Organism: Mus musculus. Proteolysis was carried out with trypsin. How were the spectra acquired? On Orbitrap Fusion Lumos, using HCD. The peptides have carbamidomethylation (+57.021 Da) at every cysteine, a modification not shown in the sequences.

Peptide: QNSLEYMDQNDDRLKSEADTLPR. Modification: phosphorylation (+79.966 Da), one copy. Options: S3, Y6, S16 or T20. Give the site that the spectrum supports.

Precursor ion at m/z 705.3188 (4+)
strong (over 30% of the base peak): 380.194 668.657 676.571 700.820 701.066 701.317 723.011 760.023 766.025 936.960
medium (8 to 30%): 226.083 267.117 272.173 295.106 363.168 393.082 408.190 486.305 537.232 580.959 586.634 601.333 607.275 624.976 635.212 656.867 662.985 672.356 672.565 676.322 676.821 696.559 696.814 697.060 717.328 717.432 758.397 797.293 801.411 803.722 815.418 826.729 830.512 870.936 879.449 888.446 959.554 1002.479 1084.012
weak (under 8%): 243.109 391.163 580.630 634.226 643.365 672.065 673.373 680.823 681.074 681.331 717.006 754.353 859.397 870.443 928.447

S3 accounts for y18+++ at 723.011, y19+++ at 766.025 and y18++ at 1084.012, which Y6 cannot do. It is S3, and not S16, that fits y18+++ at 723.011, y19+++ at 766.025 and y16++ at 936.960. Checked against y18+++ at 723.011, y19+++ at 766.025 and y16++ at 936.960: S3 fits, no fit for T20. Site assignment: S3 (QNS(+79.97)LEYMDQNDDRLKSEADTLPR).

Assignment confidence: 99%
Peak assignments: 226.08 b2-NH3+, 243.11 b2+, 272.17 y2+, 393.08 b3-NH3+, 486.31 y4+, 586.63 y15+++, 601.33 y5+, 624.98 y16+++, 634.23 b5-H2O+, 635.21 b5-NH3+, 643.37 y11++, 668.66 y17+++, 680.82 prec-H3PO4++++, 681.07 prec-H3PO4++++ 13C, 681.33 prec-H3PO4++++ 13C2, 700.82 prec-H2O++++, 701.07 prec-NH3++++, 701.32 prec-NH3++++ 13C, 717.33 b6-H3PO4+, 723.01 y18+++, 758.40 y13++, 766.03 y19+++, 797.29 b6-H2O+, 801.41 y7+, 803.72 y20+++, 815.42 y14++, 870.44 y8-H2O+, 870.94 y15-NH3++, 879.45 y15++, 888.45 y8+, 928.45 y16-NH3++, 936.96 y16++, 1002.48 y17++, 1084.01 y18++